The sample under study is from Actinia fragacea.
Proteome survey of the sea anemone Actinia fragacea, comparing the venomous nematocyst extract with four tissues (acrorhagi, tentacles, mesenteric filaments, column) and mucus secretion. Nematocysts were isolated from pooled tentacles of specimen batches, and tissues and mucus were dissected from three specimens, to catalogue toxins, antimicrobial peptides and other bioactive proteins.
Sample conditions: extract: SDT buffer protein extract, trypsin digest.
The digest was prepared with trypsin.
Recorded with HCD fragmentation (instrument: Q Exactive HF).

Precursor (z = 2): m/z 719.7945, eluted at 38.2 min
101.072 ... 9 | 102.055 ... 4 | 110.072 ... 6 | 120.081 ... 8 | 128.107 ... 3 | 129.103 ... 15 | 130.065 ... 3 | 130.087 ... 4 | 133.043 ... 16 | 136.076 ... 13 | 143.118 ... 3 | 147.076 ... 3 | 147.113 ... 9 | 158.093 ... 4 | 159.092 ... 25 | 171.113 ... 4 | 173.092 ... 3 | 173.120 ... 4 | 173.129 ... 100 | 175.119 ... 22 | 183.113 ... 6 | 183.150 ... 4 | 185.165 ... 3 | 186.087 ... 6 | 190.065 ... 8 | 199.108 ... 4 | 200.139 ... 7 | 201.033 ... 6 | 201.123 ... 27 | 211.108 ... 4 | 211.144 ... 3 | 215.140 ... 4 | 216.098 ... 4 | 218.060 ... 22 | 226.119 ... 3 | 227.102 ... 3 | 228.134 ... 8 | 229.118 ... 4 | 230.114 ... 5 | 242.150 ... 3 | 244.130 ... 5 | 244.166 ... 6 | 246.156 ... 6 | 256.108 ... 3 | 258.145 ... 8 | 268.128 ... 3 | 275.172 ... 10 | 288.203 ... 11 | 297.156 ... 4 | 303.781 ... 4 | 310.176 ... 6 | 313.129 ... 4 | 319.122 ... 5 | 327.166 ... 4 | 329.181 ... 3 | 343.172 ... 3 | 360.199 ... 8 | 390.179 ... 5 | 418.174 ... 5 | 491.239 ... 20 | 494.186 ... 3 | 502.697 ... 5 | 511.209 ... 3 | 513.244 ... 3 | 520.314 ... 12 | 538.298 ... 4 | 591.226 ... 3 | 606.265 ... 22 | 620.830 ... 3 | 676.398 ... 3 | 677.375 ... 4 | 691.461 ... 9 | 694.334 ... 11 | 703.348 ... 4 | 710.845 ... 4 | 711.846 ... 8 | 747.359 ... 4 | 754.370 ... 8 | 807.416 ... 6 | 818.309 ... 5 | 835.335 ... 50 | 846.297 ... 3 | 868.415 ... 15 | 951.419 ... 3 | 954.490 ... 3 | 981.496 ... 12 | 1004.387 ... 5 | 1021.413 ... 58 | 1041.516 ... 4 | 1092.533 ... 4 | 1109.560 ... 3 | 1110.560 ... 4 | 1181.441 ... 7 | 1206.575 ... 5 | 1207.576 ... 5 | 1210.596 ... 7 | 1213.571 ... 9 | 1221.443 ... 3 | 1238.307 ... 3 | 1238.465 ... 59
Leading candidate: SIGC[Carbamidomethyl]WNDDMNAR
Posterior probability: 99%
Molecular formula: C57H87N19O21S2
Calculated mass: 1437.5765 Da
Error: -1.4 ppm
Bond coverage: 9 of 11
From protein: Collagen alpha-1(XII) chain-like isoform X1 (LOC116294037, A0A6P8HM18)
Measured neutral mass: 1437.574 Da
Residues the ladder does not order: S1-I2, N6-D7
Assigned peaks:
173.129,a2
1238.465,y10
1021.413,y8
835.335,y7
201.123,b2
159.092,Imm-W
218.060,int GC[Carbamidomethyl]
175.119,y1
606.265,y5
491.239,y4
133.043,Imm-C(cam)
360.199,y3
258.145,b3
190.065,int GC[Carbamidomethyl]-CO
1181.441,y9
183.113,b2-H2O
246.156,y2
186.087,int NA
418.174,b4
390.179,a4
1004.387,y8-NH3
818.309,y7-NH3
502.697,y8-NH3^2
171.113,int IG
158.093,y1-NH3
591.226,y9^2
1221.443,y10-NH3
511.209,y8^2
343.172,y3-NH3
143.118,int IG-CO